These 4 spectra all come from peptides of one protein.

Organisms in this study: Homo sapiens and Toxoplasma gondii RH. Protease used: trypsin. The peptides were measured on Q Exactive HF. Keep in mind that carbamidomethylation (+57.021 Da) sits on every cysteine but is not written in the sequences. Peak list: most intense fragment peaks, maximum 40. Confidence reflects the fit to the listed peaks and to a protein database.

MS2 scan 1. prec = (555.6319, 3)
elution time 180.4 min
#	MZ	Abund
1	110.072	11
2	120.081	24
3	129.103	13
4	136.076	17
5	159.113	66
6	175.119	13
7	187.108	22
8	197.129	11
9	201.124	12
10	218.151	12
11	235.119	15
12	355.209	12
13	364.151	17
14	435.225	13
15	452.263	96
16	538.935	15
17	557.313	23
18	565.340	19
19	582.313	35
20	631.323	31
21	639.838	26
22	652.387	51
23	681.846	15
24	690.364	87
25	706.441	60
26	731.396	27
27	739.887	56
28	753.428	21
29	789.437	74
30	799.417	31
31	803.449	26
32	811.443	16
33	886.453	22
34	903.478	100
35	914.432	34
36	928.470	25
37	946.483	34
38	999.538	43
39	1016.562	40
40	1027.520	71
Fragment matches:
218.151	y2 +AK
355.209	y3 +H
452.263	y4 +P
565.340	y5 +L
652.387	y6 +S
789.437	y7 +H
903.478	y8 +N
1016.562	y9 +L
582.313	y10^2+ +F
639.838	y11^2+ +D
690.364	y12^2+ +T
739.887	y13^2+ +V
187.108	b2 +SV
129.103	y1-H2O
201.124	y2-NH3
886.453	y8-NH3
999.538	y9-NH3
631.323	y11-NH3^2+
681.846	y12-NH3^2+
159.113	a2
235.119	int(PH)
364.151	int(TDF)
110.072	immonium H
120.081	immonium F
Candidates:
- SVVTDFLNHSLPHAK (confidence 99%)

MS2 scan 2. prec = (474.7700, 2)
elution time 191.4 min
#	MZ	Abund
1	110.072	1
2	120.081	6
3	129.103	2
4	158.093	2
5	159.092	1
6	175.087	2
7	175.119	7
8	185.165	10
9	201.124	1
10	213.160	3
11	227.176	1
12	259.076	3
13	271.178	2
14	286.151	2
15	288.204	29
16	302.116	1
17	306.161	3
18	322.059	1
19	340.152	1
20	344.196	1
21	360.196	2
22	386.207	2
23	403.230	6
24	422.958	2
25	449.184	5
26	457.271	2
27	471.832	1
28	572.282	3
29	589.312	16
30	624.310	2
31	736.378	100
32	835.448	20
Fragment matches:
175.119	y1 +R
288.204	y2 +L
403.230	y3 +D
589.312	y4 +W
736.378	y5 +F
835.448	y6 +V
213.160	b2 +LV
158.093	y1-NH3
271.178	y2-NH3
386.207	y3-NH3
572.282	y4-NH3
286.151	y4-H2O^2+
185.165	a2
302.116	int(WD)
449.184	int(FWD)
120.081	immonium F
159.092	immonium W
Candidates:
- LVFWDLR (confidence 99%)

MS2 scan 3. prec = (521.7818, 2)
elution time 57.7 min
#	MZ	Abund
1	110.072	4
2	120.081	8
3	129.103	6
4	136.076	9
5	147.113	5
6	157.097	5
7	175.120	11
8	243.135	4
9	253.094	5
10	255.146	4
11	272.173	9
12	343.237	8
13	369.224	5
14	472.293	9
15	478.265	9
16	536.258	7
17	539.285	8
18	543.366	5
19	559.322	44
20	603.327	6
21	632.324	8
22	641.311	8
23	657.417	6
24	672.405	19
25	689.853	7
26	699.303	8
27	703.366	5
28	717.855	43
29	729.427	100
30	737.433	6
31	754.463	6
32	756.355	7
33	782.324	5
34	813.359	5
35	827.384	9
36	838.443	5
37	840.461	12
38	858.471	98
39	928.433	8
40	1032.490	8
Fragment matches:
175.120	y1 +R
272.173	y2 +P
472.293	y4 +SI
559.322	y5 +S
672.405	y6 +L
729.427	y7 +G
858.471	y8 +E
478.265	y9^2+ +P
255.146	y2-NH3
840.461	y8-H2O
157.097	a2
Candidates:
- SPEGLSSIPR (confidence 99%)

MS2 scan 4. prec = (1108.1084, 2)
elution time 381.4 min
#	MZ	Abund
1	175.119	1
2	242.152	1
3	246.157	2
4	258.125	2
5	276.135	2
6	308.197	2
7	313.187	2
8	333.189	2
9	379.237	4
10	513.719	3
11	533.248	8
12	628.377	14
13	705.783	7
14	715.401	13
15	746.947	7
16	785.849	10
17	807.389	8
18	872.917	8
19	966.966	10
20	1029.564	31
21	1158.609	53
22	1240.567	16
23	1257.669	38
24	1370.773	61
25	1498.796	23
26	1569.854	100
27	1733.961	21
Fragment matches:
175.119	y1 +R
333.189	y3 +AS
628.377	y6 +PVV
715.401	y7 +S
1029.564	y10 +NSL
1158.609	y11 +E
1257.669	y12 +V
1370.773	y13 +L
1498.796	y14 +Q
1569.854	y15 +A
258.125	b2 +WA
533.248	b5 +FGA
276.135	int(AFG)
313.187	int(IAQ)
Candidates:
- WAFGAIAQLVENSLSPVVASR (confidence 90%)

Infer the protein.
Corepressor complex CRC230 (BN1205_106750, A0A0F7V117, Toxoplasma gondii).